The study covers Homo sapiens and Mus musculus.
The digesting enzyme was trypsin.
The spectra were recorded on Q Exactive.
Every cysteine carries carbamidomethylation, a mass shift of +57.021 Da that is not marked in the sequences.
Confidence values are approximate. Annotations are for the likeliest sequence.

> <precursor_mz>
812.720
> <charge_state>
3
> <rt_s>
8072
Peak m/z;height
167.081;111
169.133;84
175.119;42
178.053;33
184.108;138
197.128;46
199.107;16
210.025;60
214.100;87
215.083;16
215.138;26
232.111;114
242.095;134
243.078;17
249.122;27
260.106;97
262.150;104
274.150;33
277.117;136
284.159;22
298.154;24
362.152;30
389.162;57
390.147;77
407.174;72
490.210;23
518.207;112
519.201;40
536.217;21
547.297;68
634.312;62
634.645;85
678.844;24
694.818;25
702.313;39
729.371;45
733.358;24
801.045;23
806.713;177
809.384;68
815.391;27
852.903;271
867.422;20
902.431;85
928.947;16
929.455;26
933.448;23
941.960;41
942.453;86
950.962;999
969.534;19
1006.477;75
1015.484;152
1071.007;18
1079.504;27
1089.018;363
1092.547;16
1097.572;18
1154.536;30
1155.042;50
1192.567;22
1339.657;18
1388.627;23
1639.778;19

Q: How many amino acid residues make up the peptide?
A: The peptide has 20 residues.

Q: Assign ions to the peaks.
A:
- 169.133: int PV-CO
- 175.119: y1
- 197.128: int PV
- 232.111: a2
- 242.095: b2-H2O
- 243.078: b2-NH3
- 249.122: int TF
- 260.106: b2
- 262.150: y2
- 274.150: y4²⁺
- 277.117: int FE
- 284.159: int PVS
- 389.162: b3-H2O
- 390.147: b3-NH3
- 407.174: b3
- 518.207: b4-H2O
- 536.217: b4
- 547.297: y4
- 678.844: y11²⁺
- 702.313: y6-NH3
- 729.371: y12²⁺
- 806.713: precursor-H2O³⁺
- 809.384: y13²⁺
- 852.903: y14²⁺
- 902.431: y15²⁺
- 941.960: y16-H2O²⁺
- 942.453: y16-NH3²⁺
- 950.962: y16²⁺
- 1006.477: y17-H2O²⁺
- 1015.484: y17²⁺
- 1089.018: y18²⁺
- 1154.536: y19²⁺
- 1155.042: y19²⁺ M+1
- 1339.657: y11-NH3

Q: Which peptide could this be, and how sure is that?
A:
#1 QMFEPVSCTFTYLLGDRESR - 99%